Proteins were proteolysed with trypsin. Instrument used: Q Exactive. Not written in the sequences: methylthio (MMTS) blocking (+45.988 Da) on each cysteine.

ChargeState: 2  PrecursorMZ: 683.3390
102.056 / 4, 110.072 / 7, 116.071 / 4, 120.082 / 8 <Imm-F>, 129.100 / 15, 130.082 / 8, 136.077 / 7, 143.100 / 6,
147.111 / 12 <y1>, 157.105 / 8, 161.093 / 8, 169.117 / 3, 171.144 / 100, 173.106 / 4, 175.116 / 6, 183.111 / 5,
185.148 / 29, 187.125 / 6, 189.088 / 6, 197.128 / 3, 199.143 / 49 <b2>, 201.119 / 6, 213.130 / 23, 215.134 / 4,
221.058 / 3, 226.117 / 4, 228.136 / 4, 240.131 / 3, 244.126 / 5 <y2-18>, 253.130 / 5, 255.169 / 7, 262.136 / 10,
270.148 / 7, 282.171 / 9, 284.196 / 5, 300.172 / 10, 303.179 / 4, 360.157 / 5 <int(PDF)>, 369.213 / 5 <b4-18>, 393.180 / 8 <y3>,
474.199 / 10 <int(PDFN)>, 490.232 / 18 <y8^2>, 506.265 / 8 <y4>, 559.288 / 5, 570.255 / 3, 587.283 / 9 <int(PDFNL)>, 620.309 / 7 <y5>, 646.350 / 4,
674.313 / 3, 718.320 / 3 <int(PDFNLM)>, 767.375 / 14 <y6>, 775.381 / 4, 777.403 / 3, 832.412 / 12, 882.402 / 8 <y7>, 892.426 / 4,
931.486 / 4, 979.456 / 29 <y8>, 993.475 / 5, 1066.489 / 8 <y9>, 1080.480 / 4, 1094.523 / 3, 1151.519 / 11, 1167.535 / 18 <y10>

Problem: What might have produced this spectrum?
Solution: VVTSPDFNLMDK (prob. 99%)

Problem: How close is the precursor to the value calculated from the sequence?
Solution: Calculated m/z 683.3396 implies an error of -0.8 ppm.

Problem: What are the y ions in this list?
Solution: y1, y3, y4, y5, y6, y7, y8, y9 and y10.